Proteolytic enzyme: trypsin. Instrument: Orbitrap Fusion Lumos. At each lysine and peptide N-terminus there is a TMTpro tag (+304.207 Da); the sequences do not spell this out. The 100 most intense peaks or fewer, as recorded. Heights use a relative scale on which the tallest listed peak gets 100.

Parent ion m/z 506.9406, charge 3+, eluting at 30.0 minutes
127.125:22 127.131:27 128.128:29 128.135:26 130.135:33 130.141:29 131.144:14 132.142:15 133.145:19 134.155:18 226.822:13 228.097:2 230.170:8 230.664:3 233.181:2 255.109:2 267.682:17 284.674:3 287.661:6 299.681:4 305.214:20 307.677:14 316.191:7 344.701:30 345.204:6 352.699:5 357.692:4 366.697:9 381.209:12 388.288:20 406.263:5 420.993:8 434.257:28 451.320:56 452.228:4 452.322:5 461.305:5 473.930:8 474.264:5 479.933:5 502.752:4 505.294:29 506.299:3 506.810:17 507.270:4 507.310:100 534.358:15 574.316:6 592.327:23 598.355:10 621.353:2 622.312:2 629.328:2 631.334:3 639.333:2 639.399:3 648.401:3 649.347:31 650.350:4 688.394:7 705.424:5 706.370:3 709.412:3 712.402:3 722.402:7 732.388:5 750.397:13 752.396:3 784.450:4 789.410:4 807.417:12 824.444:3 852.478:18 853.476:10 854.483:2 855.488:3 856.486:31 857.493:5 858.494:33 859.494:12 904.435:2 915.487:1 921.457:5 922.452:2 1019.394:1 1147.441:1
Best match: EASGTGNM[Oxidation]K - almost certain, 99%
PTMs: oxidation on M8 | Formula: C50[13C]14H109N13[15N]4O22S | Theoretical neutral mass: 1517.8005 Da | Error: -0.3 ppm | Explained intensity: 55% | Bonds covered: 8 of 8 | Protein: Glycogen phosphorylase, muscle form (PYGM, P00489) | Location: 673-681 | Order not fixed by the main ion series: none
Matched peaks: {"127.125": "reporter ion", "127.131": "reporter ion", "128.128": "reporter ion", "128.135": "reporter ion", "130.135": "reporter ion", "130.141": "reporter ion", "131.144": "reporter ion", "132.142": "reporter ion", "133.145": "reporter ion", "134.155": "reporter ion", "267.682": "y2-CH4SO++", "299.681": "y2++", "305.214": "cleaved tag", "406.263": "a1+", "434.257": "b1+", "451.320": "y1+", "452.322": "y1+ 13C", "505.294": "b2+", "506.299": "b2+ 13C", "534.358": "y2-CH4SO+", "574.316": "b3-H2O+", "592.327": "b3+", "598.355": "y2+", "621.353": "a4+", "631.334": "b4-H2O+", "648.401": "y3-CH4SO+", "649.347": "b4+", "650.350": "b4+ 13C", "705.424": "y4-CH4SO+", "712.402": "y3+", "722.402": "a5+", "732.388": "b5-H2O+", "750.397": "b5+", "752.396": "y4-NH3+", "789.410": "b6-H2O+", "807.417": "b6+", "904.435": "b7-NH3+", "921.457": "b7+", "922.452": "b7+ 13C"}